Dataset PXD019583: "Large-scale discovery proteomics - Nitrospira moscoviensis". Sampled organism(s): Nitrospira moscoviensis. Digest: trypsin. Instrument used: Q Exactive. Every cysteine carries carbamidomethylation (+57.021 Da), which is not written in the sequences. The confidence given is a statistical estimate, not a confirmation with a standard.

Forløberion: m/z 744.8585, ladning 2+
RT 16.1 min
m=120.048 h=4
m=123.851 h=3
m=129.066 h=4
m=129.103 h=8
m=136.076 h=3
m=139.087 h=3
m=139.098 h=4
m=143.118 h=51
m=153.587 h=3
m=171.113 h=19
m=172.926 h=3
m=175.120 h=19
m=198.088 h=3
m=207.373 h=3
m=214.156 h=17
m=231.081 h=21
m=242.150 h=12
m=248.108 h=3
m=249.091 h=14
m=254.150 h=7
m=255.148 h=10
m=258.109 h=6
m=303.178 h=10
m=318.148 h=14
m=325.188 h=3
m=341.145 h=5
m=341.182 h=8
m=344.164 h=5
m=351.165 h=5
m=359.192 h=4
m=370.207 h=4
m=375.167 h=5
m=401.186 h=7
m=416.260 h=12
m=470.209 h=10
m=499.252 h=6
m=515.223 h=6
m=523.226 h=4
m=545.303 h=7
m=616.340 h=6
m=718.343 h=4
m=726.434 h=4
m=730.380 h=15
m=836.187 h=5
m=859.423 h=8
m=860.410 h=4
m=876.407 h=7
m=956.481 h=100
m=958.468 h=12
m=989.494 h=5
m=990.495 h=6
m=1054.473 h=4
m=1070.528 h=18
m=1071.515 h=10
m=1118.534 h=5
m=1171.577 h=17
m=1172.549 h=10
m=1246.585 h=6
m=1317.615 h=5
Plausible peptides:
#1 GLM[Oxidation]TNPENAELQR | very strong
Modifications: oxidation on M3
Calculated monoisotopic mass: 1487.7038 Da
Precursor error: -0.9 ppm
Cleavages seen: 11 of 12
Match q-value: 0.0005
Measured neutral mass: 1487.702 Da
Matched peaks:
143.12 a(2)
171.11 b(2)
175.12 y(1)
214.16 int. LQ-CO
231.08 int. M[Oxidation]T-H2O
242.15 int. LQ
249.09 int. M[Oxidation]T
254.15 b(3)-CH4SO
303.18 y(2)
318.15 b(3)
341.15 int. NPE
401.19 b(4)-H2O
416.26 y(3)
515.22 b(5)-H2O
545.30 y(4)
616.34 y(5)
730.38 y(6)
859.42 y(7)
956.48 y(8)
1070.53 y(9)
1171.58 y(10)